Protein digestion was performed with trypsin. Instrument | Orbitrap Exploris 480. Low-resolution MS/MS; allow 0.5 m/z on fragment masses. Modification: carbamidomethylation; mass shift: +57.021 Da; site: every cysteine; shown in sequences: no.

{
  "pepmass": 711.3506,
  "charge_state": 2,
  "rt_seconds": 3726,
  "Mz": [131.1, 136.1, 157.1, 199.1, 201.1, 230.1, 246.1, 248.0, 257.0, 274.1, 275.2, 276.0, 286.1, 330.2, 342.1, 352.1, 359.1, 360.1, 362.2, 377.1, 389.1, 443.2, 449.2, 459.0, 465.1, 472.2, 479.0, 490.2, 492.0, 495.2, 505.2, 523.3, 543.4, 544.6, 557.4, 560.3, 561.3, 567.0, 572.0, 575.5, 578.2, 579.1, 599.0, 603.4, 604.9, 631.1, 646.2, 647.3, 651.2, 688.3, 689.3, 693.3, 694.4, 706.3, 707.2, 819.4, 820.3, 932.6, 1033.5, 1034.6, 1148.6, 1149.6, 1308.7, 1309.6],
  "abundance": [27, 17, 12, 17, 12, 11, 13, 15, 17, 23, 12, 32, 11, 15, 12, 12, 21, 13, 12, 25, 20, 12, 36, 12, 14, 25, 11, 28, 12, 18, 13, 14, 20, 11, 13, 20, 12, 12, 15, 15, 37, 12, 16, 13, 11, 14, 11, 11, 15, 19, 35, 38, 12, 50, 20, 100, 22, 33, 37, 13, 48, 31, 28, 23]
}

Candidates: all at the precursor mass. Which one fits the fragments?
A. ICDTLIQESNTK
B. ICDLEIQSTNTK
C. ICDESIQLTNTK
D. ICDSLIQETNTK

Answer: A
Counting the matched b and y ions gives 14 for A, 8 for B, 8 for C and 7 for D.

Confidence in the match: 0.99
Fragment ions:
mz,ion
246.1,a2
248.0,y2
274.1,b2
362.2,y3
389.1,b3
449.2,y4
472.2,b4-H2O
490.2,b4
560.3,y5-H2O
578.2,y5
579.1,y5 isotope
603.4,b5
688.3,y6-H2O or a6
689.3,y6-NH3
706.3,y6
707.2,y6 isotope
819.4,y7
820.3,y7 isotope
932.6,y8
1033.5,y9
1034.6,y9 isotope
1148.6,y10
1149.6,y10 isotope
1308.7,y11
1309.6,y11 isotope